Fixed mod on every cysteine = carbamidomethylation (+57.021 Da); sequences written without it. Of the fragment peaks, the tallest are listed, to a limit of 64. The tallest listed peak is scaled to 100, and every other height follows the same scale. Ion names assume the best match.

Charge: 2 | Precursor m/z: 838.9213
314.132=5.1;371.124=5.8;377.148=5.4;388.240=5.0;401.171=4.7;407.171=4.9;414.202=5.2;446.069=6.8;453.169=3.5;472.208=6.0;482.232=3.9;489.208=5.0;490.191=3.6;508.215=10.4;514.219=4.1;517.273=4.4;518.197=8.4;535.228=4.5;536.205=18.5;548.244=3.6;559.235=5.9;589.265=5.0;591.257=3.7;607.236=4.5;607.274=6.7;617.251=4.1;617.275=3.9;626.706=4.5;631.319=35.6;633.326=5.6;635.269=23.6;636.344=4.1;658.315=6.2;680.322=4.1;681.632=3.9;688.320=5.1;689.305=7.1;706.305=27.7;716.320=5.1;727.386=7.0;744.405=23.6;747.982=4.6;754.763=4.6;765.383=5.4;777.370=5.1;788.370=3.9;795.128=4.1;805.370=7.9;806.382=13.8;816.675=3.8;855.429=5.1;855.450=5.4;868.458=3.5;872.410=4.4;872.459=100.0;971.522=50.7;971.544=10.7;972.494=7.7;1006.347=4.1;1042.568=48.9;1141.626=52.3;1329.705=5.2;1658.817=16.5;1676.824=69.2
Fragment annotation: 401.171 internal DGEV | 517.273 y4 | 518.197 b5-H2O | 536.205 b5 | 607.274 a6 | 617.251 b6-H2O | 631.319 y5 | 635.269 b6 | 706.305 b7 | 727.386 y6-NH3 | 744.405 y6 | 765.383 y14(2+) | 805.370 b8 | 855.429 y7-NH3 | 872.459 y7 | 971.522 y8 | 1042.568 y9 | 1141.626 y10 | 1676.824 precursor
Assignment: FSDGEVAVQINENVR (prob. 0.99)
Modified residues: none; Theoretical neutral mass: 1675.8166 Da; Explained intensity: 67%; Cleavages seen: 8 of 14; Neutral mass: 1675.828 Da

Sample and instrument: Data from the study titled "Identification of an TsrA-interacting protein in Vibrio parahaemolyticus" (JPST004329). Recorded for this sample: organism: Vibrio parahaemolyticus; strain: RIMD2210633. The protease here was trypsin.